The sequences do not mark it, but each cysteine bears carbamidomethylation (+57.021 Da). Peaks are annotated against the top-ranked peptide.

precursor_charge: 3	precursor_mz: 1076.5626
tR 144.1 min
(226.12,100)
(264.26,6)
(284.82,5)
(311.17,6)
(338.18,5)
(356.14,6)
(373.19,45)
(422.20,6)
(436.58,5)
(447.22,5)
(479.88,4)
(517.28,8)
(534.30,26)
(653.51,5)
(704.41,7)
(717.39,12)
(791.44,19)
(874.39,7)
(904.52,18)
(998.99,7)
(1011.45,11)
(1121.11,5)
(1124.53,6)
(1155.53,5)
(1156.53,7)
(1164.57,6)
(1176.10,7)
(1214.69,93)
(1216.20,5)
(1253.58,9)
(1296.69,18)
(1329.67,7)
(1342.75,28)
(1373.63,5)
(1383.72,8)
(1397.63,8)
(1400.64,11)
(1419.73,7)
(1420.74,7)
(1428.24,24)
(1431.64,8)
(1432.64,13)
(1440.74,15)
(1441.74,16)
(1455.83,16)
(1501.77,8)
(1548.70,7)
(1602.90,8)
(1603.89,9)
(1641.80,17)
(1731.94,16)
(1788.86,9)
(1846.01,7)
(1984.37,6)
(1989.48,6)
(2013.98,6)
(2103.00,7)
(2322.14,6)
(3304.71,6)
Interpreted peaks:
y2 +YR: 338.18
y4 +PV: 534.30
y6 +GI: 704.41
y7 +S: 791.44
y8 +I: 904.52
y11 +PNV: 1214.69
y12 +Q: 1342.75
y13 +I: 1455.83
y14 +F: 1602.90
y15 +E: 1731.94
y26²⁺: 1428.24
y27²⁺ +F: 1501.77
b2 +PQ: 226.12
b3 +F: 373.19
b18: 2013.98
y4-NH3: 517.28
y26-NH3²⁺: 1419.73
PNV internal: 311.17
AEFV internal: 447.22
y14 13C: 1603.89
First choice: PQFPGASAEFVDHLEFIQPNVISGIPVYR
Posterior probability: 0.90
Mods: none; Error: +6.5 ppm; Matched intensity: 59%; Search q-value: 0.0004; Protein: 2-oxoisovalerate dehydrogenase subunit alpha (BCKDHA, A0A671XLX9); Organism: Sparus aurata; Observed mass: 3226.666 Da; Stretches of unproven order: P1-Q2, P4-L14, P19-V21, G24-I25, P26-V27, Y28-R29

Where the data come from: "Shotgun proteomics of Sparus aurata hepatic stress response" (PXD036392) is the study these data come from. Origin (species): Sparus aurata. Sample details: material: liver; trial: overcrowding; time: 54 days. Enzyme: trypsin. Mass spectrometer: Q Exactive.